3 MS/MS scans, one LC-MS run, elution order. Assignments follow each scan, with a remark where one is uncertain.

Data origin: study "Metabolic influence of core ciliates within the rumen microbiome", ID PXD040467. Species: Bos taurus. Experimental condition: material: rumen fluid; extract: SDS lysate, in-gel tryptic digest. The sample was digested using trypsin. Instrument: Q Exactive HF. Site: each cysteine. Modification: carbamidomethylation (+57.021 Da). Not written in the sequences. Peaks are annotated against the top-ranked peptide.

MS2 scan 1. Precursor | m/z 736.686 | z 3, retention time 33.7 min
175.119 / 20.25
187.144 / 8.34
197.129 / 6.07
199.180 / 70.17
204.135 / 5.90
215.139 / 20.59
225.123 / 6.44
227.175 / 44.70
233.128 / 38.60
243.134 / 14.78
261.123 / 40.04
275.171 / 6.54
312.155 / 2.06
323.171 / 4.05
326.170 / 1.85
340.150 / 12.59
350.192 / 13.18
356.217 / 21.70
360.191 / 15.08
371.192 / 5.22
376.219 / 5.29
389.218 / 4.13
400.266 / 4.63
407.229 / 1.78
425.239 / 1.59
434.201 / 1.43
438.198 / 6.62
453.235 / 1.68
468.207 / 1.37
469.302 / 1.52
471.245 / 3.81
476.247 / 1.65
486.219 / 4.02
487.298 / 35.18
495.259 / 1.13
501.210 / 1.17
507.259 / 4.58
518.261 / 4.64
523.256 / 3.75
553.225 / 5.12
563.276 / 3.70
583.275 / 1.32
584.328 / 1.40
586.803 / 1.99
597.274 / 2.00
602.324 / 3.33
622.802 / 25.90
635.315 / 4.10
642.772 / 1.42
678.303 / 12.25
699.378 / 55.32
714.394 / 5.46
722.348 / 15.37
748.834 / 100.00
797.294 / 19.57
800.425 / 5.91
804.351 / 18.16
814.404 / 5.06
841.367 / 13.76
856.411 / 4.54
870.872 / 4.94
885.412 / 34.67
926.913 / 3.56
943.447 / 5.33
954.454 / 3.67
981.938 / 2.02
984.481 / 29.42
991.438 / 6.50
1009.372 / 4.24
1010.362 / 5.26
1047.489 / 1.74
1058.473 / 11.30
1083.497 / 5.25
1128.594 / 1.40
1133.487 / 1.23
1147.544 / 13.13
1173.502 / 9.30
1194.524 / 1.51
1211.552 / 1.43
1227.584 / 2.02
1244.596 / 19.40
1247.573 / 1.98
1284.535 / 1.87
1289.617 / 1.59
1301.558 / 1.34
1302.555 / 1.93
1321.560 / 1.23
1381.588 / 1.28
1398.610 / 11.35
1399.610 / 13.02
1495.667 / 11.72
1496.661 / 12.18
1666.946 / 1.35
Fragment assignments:
- 175.119: y1+ +R
- 400.266: y3+ +PK
- 487.298: y4+ +S
- 602.324: y5+ +D
- 699.378: y6+ +P
- 350.192: y6++
- 814.404: y7+ +D
- 943.447: y8+ +E
- 1058.473: y9+ +D
- 1173.502: y10+ +D
- 1302.555: y11+ +Q[Deamidated]
- 1496.661: y13+ +PP
- 748.834: y13++
- 926.913: y16++ +LDQ
- 991.438: y17++ +E
- 227.175: b2+ +LL
- 356.217: b3+ +E
- 469.302: b4+ +L
- 584.328: b5+ +D
- 1284.535: y11-H2O+
- 642.772: y11-H2O++
- 1381.588: y12-H2O+
- 804.351: y14-NH3++
- 1247.573: b11-H2O+
- 199.180: a2+
- 215.139: int LE-CO
- 225.123: int LE-H2O
- 243.134: int LE
- 323.171: int QPP
- 438.198: int DQPP
- 471.245: int LELD
- 486.219: int ELDQ
Best hit: LLELDQPPQ[Deamidated]DDEDPDSPKR (confidence 0.55); LLELDQPPQDDEDPDSPKR picked at isotope +1 (confidence 0.15); LLELDQ[Deamidated]PPQDDEDPDSPKR (confidence 0.10)

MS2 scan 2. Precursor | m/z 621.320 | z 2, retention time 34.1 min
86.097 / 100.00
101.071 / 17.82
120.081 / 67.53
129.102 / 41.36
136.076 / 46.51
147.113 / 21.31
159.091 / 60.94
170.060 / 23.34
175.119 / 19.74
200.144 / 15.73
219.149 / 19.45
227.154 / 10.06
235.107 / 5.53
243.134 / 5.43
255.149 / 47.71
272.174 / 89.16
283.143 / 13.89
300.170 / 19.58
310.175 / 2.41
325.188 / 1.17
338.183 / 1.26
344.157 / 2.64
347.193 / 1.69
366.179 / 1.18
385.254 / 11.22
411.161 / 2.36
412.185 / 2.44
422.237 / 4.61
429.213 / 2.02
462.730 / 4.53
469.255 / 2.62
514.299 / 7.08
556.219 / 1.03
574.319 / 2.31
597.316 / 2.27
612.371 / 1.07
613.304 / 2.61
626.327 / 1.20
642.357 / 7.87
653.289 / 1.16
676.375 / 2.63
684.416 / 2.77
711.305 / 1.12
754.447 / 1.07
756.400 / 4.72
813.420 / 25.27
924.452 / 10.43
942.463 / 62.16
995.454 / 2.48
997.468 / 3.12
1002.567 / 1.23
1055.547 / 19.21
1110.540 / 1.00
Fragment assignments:
- 175.119: y1+ +R
- 272.174: y2+ +P
- 385.254: y3+ +L
- 514.299: y4+ +E
- 642.357: y5+ +Q
- 756.400: y6+ +N
- 813.420: y7+ +G
- 942.463: y8+ +Q[Deamidated]
- 1055.547: y9+ +L
- 300.170: b2+ +WL
- 429.213: b3+ +Q[Deamidated]
- 924.452: y8-H2O+
- 462.730: y8-H2O++
- 412.185: b3-NH3+
- 711.305: b6-NH3+
- 243.134: int LQ[Deamidated]
- 86.097: immonium L/I
- 101.071: immonium Q
- 159.091: immonium W
Best hit: WLQ[Deamidated]GNQELPR (confidence 0.99)
PTMs: deamidation on Q3
Molecular formula: C55H84N16O17
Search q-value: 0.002

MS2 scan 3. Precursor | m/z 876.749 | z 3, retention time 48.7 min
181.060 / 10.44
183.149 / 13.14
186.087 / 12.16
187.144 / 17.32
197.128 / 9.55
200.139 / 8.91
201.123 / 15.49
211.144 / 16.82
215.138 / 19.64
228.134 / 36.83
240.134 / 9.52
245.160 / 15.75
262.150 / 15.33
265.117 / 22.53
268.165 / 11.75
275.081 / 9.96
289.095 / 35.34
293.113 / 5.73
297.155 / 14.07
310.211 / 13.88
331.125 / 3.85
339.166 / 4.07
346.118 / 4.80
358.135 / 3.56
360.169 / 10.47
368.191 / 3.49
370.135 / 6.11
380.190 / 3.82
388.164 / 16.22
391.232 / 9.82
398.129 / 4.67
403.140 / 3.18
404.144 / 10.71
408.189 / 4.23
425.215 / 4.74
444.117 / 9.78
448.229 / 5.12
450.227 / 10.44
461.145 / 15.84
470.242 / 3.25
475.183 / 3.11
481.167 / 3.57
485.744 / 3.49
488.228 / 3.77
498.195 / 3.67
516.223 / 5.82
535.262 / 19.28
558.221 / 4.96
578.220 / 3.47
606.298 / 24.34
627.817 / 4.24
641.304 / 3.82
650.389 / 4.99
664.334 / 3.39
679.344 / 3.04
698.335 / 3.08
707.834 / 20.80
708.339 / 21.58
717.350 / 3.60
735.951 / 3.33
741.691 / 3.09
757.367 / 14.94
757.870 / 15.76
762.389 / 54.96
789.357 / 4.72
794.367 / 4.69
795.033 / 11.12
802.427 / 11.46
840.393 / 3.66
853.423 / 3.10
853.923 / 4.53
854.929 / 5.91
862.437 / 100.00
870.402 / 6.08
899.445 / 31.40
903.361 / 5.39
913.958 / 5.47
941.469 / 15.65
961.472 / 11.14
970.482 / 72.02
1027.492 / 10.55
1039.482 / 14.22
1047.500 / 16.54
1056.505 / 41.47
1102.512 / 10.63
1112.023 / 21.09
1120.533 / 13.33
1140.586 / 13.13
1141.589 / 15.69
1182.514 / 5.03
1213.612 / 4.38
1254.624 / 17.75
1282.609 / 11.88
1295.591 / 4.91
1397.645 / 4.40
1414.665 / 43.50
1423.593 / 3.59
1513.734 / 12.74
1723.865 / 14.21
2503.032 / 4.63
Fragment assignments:
- 262.150: y2+ +SR
- 448.229: y3+ +W
- 535.262: y4+ +S
- 606.298: y5+ +A
- 762.389: y7+ +GV
- 899.445: y8+ +H
- 450.227: y8++
- 970.482: y9+ +A
- 485.744: y9++
- 1140.586: y11+ +GL
- 1254.624: y12+ +N
- 627.817: y12++
- 1414.665: y13+ +C
- 707.834: y13++
- 1513.734: y14+ +V
- 757.367: y14++
- 1723.865: y16+ +PL
- 862.437: y16++
- 941.469: y18++ +GT
- 1027.492: y20++ +DG
- 228.134: b3+ +GGI
- 388.164: b4+ +C
- 516.223: b5+ +Q
- 903.361: b10+
- 1397.645: y13-NH3+
- 853.423: y16-H2O++
- 853.923: y16-NH3++
- 961.472: y19-NH3++
- 1047.500: y21-NH3++
- 200.139: a3+
- 360.169: a4+
- 488.228: a5+
- 870.402: parent-NH3+++
- 183.149: int PL-CO
- 186.087: int QG
- 211.144: int PL
- 275.081: int CN
- 289.095: int CQ
- 310.211: int PLV
- 331.125: int DGGT
- 346.118: int CQG
- 358.135: int QGDG
- 461.145: int CQGD
- 470.242: int PLVC
- 641.304: int PLVCNG
- 708.339: y13++ iso1
- 757.870: y14++ iso1
- 1141.589: y11+ iso1
Best hit: GGICQGDGGTPLVCNGLAHGVASWSR picked at isotope +2 (confidence 0.99)
PTMs: only the fixed ones
Molecular formula: C109H172N36O36S2
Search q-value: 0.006